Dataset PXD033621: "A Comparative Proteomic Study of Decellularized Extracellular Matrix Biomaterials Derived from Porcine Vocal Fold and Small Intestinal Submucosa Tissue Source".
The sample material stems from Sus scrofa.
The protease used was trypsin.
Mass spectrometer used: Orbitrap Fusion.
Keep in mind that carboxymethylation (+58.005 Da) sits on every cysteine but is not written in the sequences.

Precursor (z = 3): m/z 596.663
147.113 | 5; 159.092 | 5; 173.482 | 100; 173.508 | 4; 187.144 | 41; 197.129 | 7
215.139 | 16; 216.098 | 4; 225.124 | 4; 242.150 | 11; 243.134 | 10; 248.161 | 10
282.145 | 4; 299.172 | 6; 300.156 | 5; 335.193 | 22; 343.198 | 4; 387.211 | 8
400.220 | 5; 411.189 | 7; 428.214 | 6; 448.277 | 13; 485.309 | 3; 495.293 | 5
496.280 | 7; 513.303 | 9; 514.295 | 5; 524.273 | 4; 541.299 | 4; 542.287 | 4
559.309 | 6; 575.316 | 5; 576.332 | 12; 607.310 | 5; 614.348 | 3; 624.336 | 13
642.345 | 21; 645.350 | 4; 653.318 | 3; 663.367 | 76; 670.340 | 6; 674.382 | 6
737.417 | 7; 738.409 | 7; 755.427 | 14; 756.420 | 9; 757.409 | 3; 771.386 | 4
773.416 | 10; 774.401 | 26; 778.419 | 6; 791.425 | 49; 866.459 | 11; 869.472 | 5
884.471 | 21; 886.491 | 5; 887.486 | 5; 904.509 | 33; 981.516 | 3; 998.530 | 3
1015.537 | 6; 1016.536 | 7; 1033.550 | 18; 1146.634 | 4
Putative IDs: {"TLQGLEIELQSQLSTK": "near certain"}
Molecular formula: C77H134N20O28
Explained intensity: 76%
Cleavages seen: 14 of 15
Residues whose order the peaks leave open: T1-L2
Assigned peaks: y6 663.367 | y7 791.425 | a2 187.144 | y8 904.509 | y7-NH3 774.401 | y3 335.193 | b8 884.471 | b6 642.345 | y9 1033.550 | b2 215.139 | b7 755.427 | y4 448.277 | b6-H2O 624.336 | y5 576.332 | internal-LQ 242.150 | b8-H2O 866.459 | y2 248.161 | y7-H2O 773.416 | internal-LE 243.134 | b5 513.303 | y7-H2O 2+ 387.211 | b5-NH3 496.280 | b7-H2O 737.417 | b7-NH3 738.409 | b2-H2O 197.129 | y9-H2O 13C 1016.536 | y9-H2O 1015.537 | internal-QGLE 428.214 | internal-LQG 299.172 | y5-NH3 559.309 | y14-H2O 2+ 778.419 | b5-H2O 495.293 | y8-NH3 887.486 | internal-GLE 300.156 | y3-H2O 2+ 159.092 | y8-H2O 886.491 | b4 400.220 | y1 147.113 | y10 1146.634 | y6-H2O 645.350 | internal-LE-H2O 225.124 | internal-GLE-H2O 282.145 | internal-QS 216.098 | b3 343.198 | a5 485.309 | a6 614.348